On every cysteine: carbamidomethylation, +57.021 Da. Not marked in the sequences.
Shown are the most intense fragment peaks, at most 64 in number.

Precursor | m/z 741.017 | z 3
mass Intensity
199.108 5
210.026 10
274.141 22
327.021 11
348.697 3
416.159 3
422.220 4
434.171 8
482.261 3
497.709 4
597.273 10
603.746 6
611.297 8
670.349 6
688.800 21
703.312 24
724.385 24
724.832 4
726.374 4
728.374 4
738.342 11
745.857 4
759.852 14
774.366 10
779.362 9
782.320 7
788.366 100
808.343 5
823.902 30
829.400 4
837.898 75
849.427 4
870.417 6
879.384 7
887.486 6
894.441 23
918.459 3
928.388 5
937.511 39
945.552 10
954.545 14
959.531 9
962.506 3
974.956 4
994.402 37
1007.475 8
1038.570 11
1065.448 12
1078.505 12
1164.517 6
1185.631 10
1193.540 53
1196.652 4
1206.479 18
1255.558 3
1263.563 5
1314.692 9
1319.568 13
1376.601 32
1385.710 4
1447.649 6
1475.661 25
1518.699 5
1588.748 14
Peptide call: KAPDAGGCLHADPDLGVLCPTG (prob. 90%)
PTMs: only the fixed ones
Elemental formula: C93H149N27O32S2
Monoisotopic mass: 2220.0303 Da
Matched intensity: 43%
Protein match: Fibrinogen beta chain (FGB, P02675)
Location: 88-109
Neutral mass: 2220.029 Da
Specificity: one end was not made by the enzyme
Assigned peaks:
199.11  internal PT
274.14  y_3
416.16  y_4-H2O
434.17  y_4
482.26  internal PDLGV
597.27  b_12++
703.31  b_14++
759.85  b_15++
779.36  b_16-H2O++
788.37  b_16++
837.90  b_17++
870.42  b_9
894.44  b_18++
1007.48  b_10
1078.51  b_11
1193.54  b_12
1518.70  b_15

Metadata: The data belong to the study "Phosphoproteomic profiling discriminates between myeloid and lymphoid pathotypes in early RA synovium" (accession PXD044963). The sample was prepared from Homo sapiens. Sample details: material: synovial tissue biopsy; clinical group: rheumatoid arthritis, lymphoid pathotype; treatment: none (treatment-naive); extract: total proteome. Digestion enzyme: trypsin. For these measurements the instrument was Q Exactive.